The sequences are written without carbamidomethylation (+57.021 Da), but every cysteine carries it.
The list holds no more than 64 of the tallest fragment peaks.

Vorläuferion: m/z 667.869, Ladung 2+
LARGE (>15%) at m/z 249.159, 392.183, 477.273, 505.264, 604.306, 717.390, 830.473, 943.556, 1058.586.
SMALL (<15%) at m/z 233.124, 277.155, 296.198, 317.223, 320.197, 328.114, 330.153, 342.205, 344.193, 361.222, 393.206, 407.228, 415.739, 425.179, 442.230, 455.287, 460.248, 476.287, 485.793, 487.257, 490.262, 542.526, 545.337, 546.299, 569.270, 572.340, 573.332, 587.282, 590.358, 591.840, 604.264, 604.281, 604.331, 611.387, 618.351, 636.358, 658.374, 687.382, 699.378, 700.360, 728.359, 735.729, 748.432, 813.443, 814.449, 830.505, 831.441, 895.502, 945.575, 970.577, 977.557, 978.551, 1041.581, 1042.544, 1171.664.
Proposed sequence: YLDLLINESVR (confident, 99%)
Calculated monoisotopic mass: 1333.7242 Da
Intensity explained: 85%
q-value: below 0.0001
Residues whose order the peaks leave open: S9-R11
Labelled peaks: a2+ 249.159, b2+ 277.155, int LDL 342.205, y3-NH3+ 344.193, y3+ 361.222, b3+ 392.183, y7-NH3++ 407.228, y7++ 415.739, int LDLL 455.287, a4+ 477.273, b4-H2O+ 487.257, y4+ 490.262, b4+ 505.264, y5-NH3+ 587.282, a5+ 590.358, y5+ 604.306, b5+ 618.351, y6-H2O+ 699.378, y6-NH3+ 700.360, y6+ 717.390, y7-NH3+ 813.443, y7+ 830.473, y8+ 943.556, y9+ 1058.586, y10+ 1171.664

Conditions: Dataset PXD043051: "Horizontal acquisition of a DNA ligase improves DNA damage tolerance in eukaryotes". The biological material was derived from Adineta vaga. Recorded for this sample: material: whole animal soluble protein extract. The protein sample was treated with trypsin for digestion. Instrument of acquisition: timsTOF Pro.